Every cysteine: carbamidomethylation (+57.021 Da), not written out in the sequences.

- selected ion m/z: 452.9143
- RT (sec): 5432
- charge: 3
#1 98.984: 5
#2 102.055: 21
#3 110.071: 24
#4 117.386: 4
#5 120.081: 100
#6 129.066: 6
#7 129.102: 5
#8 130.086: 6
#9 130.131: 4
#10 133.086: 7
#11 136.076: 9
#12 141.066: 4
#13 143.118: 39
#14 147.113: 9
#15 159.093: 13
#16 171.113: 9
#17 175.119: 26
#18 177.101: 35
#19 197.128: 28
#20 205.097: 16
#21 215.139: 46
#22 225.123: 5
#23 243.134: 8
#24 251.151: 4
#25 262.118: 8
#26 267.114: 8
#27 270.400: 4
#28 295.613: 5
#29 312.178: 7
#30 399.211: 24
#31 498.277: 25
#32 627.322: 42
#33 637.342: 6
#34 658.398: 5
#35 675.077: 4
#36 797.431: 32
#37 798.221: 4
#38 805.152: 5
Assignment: ELLGFGIEVSHR 0.99
Monoisotopic mass: 1355.7197 Da; Mass error: +1.0 ppm; Bonds covered: 7 of 11
Peaks accounted for:
| m/z | ion |
|---|---|
| 102.06 | a(1) |
| 110.07 | H immonium |
| 120.08 | F immonium |
| 143.12 | internal LG-CO |
| 171.11 | internal LG |
| 175.12 | y(1) |
| 177.10 | internal GF-CO |
| 205.10 | internal GF |
| 215.14 | a(2) |
| 225.12 | b(2)-H2O |
| 243.13 | b(2) |
| 262.12 | internal GFG |
| 312.18 | y(2) |
| 399.21 | y(3) |
| 498.28 | y(4) |
| 627.32 | y(5) |
| 797.43 | y(7) |

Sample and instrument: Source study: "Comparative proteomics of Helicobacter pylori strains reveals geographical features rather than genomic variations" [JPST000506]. Experimental condition: organism: Helicobacter pylori. The peptides come from proteins digested with trypsin.